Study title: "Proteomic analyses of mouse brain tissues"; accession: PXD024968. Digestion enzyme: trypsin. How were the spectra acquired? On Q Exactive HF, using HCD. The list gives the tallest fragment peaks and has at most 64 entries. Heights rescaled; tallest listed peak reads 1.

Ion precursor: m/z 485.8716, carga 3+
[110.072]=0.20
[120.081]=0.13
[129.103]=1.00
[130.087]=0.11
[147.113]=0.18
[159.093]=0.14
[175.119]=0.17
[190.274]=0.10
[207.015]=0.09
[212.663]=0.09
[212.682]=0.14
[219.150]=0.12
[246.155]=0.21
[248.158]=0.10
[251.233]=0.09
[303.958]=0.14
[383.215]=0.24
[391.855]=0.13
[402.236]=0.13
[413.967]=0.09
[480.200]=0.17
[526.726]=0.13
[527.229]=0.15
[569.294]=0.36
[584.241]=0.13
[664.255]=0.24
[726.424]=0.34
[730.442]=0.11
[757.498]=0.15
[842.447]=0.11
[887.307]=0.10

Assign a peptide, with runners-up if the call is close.
KC(+57.02)DGC(+57.02)EHWHAR, very high, 99%

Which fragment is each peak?
ion	m/z
immonium H	110.07
immonium W	159.09
y1+	175.12
y2+	246.16
y3+	383.22
parent-NH3+++	480.20
y8++	526.73
y8++ isotope	527.23
y4+	569.29
y9++	584.24
y10++	664.26
b7+	887.31

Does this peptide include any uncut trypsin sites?
No cut occurred after K1, so the count is 1.

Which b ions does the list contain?
b7.

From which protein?
Laminin subunit alpha-2 (Lama2, Q60675), residues 1552 to 1562.